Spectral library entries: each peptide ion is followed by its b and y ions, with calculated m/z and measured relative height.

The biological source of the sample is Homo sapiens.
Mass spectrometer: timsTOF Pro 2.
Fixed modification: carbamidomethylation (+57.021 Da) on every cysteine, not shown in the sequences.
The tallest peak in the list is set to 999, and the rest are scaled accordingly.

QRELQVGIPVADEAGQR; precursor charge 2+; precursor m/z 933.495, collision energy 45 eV
431.236; 999 y4
942.464; 639 y9
1306.711; 544 b12
527.294; 496 b4
924.526; 374 b8
1120.647; 347 b10
560.279; 313 y5
811.442; 61 b7

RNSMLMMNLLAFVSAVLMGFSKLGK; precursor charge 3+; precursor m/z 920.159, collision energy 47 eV
761.391; 999 b13++
489.720; 836 b8++
867.476; 817 y8
711.856; 624 b12++
602.308; 403 b5
532.345; 355 y5
978.432; 346 b8
1237.697; 307 y12
1150.665; 202 y11

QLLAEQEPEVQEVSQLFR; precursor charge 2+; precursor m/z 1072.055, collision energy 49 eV
242.150; 999 b2
355.234; 979 b3
683.372; 852 b6
1137.579; 696 b10
1460.738; 696 y12
322.187; 666 y2
1006.532; 529 y8
1394.680; 519 b12
1331.695; 509 y11
555.314; 500 b5
1234.643; 490 y10
650.362; 470 y5
1105.600; 441 y9
812.415; 264 b7

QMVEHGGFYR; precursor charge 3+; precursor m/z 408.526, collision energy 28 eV
599.294; 999 y5
548.256; 440 y9++
368.680; 220 y6++
542.272; 181 y4
736.353; 173 y6
485.251; 163 y3
433.201; 142 y7++
865.395; 140 y7
964.464; 106 y8
338.182; 78 y2

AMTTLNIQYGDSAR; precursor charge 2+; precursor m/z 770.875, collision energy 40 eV
405.180; 999 b4
909.442; 956 y8
448.215; 853 y4
1136.569; 749 y10
796.358; 680 y7
304.133; 637 b3
873.450; 577 b8
1023.485; 551 y9
505.237; 542 y5
632.307; 474 b6
333.188; 448 y3
745.391; 413 b7
1237.617; 362 y11
668.300; 336 y6
1338.665; 336 y12

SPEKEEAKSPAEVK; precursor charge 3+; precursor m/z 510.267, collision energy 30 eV
608.333; 999 y11++
493.743; 823 b9++
630.346; 778 y6
672.854; 747 y12++
543.314; 724 y5
642.309; 686 b12++
758.441; 633 y7
771.352; 618 b7
691.844; 549 b13++
446.261; 465 y4
899.447; 404 b8
1154.569; 275 b11

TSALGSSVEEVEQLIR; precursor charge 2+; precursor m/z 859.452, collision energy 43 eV
1345.696; 999 y12
703.362; 761 b8
658.388; 722 y5
1288.674; 702 y11
401.287; 633 y3
604.294; 613 b7
886.499; 564 y7
1015.542; 495 y8
1114.610; 326 y9
757.457; 119 y6

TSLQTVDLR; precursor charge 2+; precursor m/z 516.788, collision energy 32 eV
603.346; 999 y5
288.203; 626 y2
731.405; 502 y6
844.489; 378 y7
430.230; 344 b4
403.230; 333 y3
502.298; 220 y4
931.521; 175 y8

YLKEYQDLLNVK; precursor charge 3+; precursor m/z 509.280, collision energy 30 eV
625.343; 999 y10++
246.181; 921 y2
534.292; 886 b4
697.356; 704 b5
992.541; 678 y8
473.308; 608 y4
940.441; 521 b7
825.414; 443 b6
701.419; 434 y6
586.392; 391 y5
1121.584; 382 y9
829.478; 261 y7

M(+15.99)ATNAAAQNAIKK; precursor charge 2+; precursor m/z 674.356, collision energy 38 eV
219.080; 999 b2
701.430; 813 y6
843.505; 604 y8
914.542; 488 y9
459.329; 465 y4
1028.585; 395 y10
1129.632; 387 y11
1200.670; 380 y12
1073.504; 372 b11
775.340; 349 b8
772.468; 318 y7
388.292; 271 y3

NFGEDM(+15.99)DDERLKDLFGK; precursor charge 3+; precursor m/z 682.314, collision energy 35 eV
892.412; 999 y15++
799.380; 367 y13++
791.328; 215 b13++
741.867; 211 y12++
351.203; 156 y3
965.946; 154 y16++
553.322; 151 y9++
976.594; 143 y8
319.140; 140 b3
563.210; 138 b5
707.409; 125 y6
1105.636; 123 y9
262.119; 121 b2
464.287; 119 y4
863.901; 119 y14++
448.183; 114 b4
820.493; 108 y7
940.299; 79 b8
1220.663; 22 y10

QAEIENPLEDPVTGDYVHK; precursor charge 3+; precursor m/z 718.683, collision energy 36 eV
442.230; 999 b4
565.777; 887 y10++
571.272; 680 b5
819.400; 646 y7
685.315; 629 b6
1015.521; 602 y9
284.172; 594 y2
508.264; 594 y9++
1139.521; 560 b10
735.367; 534 y13++
718.352; 448 y6
977.973; 422 y17++
1259.590; 327 y11
1130.548; 301 y10
782.368; 77 b7

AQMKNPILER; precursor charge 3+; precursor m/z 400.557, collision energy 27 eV
417.246; 999 y3
435.264; 681 y7++
741.425; 650 y6
627.382; 530 y5
530.330; 420 y4
573.281; 416 b5
304.162; 292 y2
869.520; 292 y7
670.334; 234 b6
783.418; 177 b7
459.238; 150 b4
1000.561; 93 y8